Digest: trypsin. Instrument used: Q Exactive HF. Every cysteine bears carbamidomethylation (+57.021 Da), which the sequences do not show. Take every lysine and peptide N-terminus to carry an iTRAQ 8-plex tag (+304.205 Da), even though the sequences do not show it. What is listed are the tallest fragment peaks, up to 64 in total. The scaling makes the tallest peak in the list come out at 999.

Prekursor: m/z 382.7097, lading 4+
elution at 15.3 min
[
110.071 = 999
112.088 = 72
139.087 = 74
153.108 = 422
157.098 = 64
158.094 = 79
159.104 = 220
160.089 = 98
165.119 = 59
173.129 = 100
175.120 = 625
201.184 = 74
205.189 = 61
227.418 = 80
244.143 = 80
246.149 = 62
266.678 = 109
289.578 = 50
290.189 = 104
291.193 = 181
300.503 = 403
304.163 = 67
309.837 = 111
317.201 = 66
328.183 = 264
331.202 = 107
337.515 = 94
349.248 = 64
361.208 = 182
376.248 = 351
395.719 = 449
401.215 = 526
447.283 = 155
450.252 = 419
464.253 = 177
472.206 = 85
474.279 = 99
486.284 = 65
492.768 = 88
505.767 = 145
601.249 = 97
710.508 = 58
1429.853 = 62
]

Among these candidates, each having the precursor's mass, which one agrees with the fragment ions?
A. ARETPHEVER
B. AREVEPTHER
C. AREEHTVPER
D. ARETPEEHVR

C: AREEHTVPER. Totals of matched b and y ions: 5 for A, 5 for B, 9 for C and 4 for D.

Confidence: 0.99
Labelled peaks: 175.120 (y(1)), 304.163 (y(2)), 401.215 (y(3)), 376.248 (b(1)), 266.678 (b(2) 2+), 331.202 (b(3) 2+), 395.719 (b(4) 2+), 464.253 (b(5) 2+), 309.837 (b(5) 3+), 158.094 (y(1)-NH3), 505.767 (b(6)-H2O 2+), 110.071 (immonium H), 112.088 (immonium R-NH3)